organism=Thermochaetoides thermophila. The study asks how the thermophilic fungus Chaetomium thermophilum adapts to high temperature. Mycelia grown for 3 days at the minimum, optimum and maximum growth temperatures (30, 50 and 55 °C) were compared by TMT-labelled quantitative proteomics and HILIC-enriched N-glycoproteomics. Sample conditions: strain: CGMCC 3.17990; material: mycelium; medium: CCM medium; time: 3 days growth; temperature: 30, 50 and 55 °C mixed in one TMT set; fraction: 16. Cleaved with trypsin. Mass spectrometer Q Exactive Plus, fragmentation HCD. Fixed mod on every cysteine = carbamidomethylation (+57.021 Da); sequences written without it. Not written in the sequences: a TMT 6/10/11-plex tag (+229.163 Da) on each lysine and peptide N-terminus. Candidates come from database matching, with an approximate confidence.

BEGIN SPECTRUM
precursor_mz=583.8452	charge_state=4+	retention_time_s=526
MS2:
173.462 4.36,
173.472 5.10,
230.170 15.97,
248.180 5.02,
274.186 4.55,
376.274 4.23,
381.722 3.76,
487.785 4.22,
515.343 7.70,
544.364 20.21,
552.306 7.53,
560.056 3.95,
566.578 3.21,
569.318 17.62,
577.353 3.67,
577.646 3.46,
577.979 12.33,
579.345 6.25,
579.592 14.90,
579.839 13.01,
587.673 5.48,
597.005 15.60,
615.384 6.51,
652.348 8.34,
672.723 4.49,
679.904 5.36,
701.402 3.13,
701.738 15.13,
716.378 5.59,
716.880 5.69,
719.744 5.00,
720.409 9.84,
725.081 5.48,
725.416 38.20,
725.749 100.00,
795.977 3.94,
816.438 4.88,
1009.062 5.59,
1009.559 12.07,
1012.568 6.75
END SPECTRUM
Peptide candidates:
1. SGKNEEAEQKPAK, probability 99%
PTMs: only the fixed ones | Share of listed intensity explained: 34% | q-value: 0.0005 | Observed mass: 2331.352 Da
Labelled peaks:
376.274 → y1 +K
544.364 → y3 +PA
515.343 → y5++ +QK
615.384 → y7++ +AE
679.904 → y8++ +E
672.723 → y12+++
487.785 → b5++
552.306 → b6++ +E
652.348 → b8++ +AE
716.378 → b9++ +Q
597.005 → b10+++ +K
579.345 → precursor-H2O++++
579.592 → precursor-NH3++++
230.170 → whole tag
579.839 → precursor-NH3++++ iso1
716.880 → b9++ iso1